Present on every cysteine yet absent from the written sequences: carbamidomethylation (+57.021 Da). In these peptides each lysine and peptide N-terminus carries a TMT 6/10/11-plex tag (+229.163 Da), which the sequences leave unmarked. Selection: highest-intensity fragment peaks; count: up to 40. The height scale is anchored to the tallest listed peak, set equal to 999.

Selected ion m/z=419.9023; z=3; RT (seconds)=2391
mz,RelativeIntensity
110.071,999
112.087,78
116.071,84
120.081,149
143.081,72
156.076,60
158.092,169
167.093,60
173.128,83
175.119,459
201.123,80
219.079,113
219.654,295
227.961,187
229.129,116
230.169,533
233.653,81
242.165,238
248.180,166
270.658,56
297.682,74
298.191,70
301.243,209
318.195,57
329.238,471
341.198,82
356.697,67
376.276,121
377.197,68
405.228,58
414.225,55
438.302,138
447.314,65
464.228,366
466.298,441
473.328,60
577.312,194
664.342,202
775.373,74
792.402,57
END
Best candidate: VHQSISMAR, probability 0.99
Chemical formula: C50[13C]4H93N16[15N]O15S; Calculated monoisotopic mass: 1256.6862 Da; Error: -0.9 ppm; Matched intensity: 73%; Protein: Glutathione S-transferase S1 (GstS1, P41043); Position in protein: 107-115; Measured neutral mass: 1256.685 Da; Residues the ladder does not order: M7-A8
Peaks accounted for: 175.119 (y1), 377.197 (y3), 464.228 (y4), 577.312 (y5), 664.342 (y6), 792.402 (y7), 329.238 (b1), 466.298 (b2), 233.653 (b2^2), 297.682 (b3^2), 341.198 (b4^2), 158.092 (y1-17), 229.129 (y2-17), 775.373 (y7-17), 301.243 (a1), 438.302 (a2), 414.225 (parent-17^3), 173.128 (int SI-28), 201.123 (int SI), 219.079 (int SM), 110.071 (imm(H)), 112.087 (imm(R-17)), 230.169 (intact tag)

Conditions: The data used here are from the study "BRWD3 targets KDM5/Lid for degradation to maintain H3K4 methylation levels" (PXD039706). The sample is from Drosophila melanogaster. Sample conditions: material: embryos; time: 18-24 h after egg laying; extract: anti-HA immunoprecipitation; mixed conditions: BRWD3-HA IP and Oregon-R control IP, 3 replicates each. Protease used: trypsin. Acquisition: HCD on Orbitrap Fusion.